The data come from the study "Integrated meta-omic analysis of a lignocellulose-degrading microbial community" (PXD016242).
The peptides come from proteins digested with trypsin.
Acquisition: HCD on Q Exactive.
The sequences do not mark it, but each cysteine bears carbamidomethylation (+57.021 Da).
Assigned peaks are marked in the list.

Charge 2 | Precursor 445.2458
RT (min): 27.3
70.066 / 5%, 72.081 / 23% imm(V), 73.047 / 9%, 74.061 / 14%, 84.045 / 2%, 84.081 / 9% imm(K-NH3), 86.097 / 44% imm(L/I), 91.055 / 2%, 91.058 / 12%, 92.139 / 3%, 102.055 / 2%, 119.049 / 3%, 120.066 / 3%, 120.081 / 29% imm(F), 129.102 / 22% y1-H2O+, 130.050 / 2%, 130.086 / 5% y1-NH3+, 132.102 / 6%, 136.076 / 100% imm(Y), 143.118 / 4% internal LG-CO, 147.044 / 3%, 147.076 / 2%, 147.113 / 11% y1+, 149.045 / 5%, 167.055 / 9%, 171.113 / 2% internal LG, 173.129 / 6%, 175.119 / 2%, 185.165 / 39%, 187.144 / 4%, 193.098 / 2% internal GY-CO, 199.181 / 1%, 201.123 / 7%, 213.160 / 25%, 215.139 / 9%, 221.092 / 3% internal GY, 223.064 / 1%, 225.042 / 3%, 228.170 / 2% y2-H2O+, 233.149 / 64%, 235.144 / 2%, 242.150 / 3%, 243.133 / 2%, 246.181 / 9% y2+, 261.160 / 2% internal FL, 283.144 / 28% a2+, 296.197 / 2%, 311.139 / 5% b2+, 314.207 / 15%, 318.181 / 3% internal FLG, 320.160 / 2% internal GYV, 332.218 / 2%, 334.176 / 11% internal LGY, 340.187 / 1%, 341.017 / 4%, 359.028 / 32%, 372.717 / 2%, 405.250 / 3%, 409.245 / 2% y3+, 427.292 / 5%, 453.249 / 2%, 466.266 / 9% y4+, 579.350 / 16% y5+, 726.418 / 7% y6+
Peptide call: YFLGYVK
Certainty: confident
Competing matches: none
Formula: C46H64N8O10; Cleavages seen: 6 of 6; Organism: Acetivibrio thermocellus; Measured neutral mass: 888.477 Da; Order not shown by the fragments: none